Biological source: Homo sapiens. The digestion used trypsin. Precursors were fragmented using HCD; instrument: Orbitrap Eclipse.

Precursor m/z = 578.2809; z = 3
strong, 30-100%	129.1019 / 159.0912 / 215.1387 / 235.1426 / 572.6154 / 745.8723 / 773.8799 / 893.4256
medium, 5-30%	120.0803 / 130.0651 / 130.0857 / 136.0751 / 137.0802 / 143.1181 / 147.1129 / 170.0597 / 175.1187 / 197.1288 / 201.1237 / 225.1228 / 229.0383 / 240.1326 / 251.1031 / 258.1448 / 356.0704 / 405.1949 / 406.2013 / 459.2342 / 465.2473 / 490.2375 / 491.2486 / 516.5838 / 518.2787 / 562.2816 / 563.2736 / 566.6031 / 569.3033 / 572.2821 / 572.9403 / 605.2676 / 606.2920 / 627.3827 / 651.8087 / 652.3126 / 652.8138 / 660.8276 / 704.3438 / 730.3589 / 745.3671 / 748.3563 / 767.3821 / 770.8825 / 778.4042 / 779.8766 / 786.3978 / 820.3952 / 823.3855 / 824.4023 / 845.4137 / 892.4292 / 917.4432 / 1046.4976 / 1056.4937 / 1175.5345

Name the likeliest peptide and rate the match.
WSGVKEEPSKDWER (0.99)

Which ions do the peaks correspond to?
159.0912 imm W; 175.1187 y1; 459.2342 y7++; 490.2375 y3; 572.2821 precursor-H2O+++; 572.6154 precursor-NH3+++; 605.2676 y4; 652.3126 y10++; 652.8138 y10++ isotope; 730.3589 y12++; 773.8799 y13++; 779.8766 b13++; 820.3952 y6; 917.4432 y7; 1046.4976 y8; 1175.5345 y9

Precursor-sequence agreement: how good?
Using the theoretical m/z of 578.2812, one obtains an error of -0.4 ppm.

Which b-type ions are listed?
b13.